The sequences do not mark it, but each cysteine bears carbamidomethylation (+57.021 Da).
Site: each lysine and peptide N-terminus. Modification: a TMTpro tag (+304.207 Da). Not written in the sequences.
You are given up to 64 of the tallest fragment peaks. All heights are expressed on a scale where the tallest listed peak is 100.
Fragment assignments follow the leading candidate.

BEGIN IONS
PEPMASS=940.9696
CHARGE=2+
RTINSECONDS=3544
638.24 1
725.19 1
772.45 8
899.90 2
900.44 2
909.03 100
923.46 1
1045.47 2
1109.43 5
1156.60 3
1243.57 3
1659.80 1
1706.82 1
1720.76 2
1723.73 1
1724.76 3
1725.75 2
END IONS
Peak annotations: 772.45 (y7); 1156.60 (y11); 1243.57 (y12); 638.24 (b3); 923.46 (b6); 1109.43 (b8); 1706.82 (b14)
Interpretation: GM(+15.99)ESPTADIANIGER (0.90)
Calculated mass: 1879.9270 Da | Explained intensity: 17% | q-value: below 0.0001 | Protein: Probable cytosol aminopeptidase (pepA, A0A291Q6F0) | Position in protein: 436-450 | Protein's organism: Streptomyces formicae | Order not fixed by the main ion series: G1-E3, P5-T6, A7-D8, I9-E14

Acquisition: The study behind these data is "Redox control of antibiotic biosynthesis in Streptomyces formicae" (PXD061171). Derived from Streptomyces formicae. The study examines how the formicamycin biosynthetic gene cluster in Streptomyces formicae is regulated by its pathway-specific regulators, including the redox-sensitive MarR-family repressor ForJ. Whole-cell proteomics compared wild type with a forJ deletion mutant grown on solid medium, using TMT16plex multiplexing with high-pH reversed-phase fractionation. Conditions of this sample: material: whole-cell biomass; medium: SFM agar; time: 5 days growth. The proteins were cleaved with trypsin. Which instrument and fragmentation? Orbitrap Eclipse and CID. Expect fragment mass errors of up to 0.5 m/z.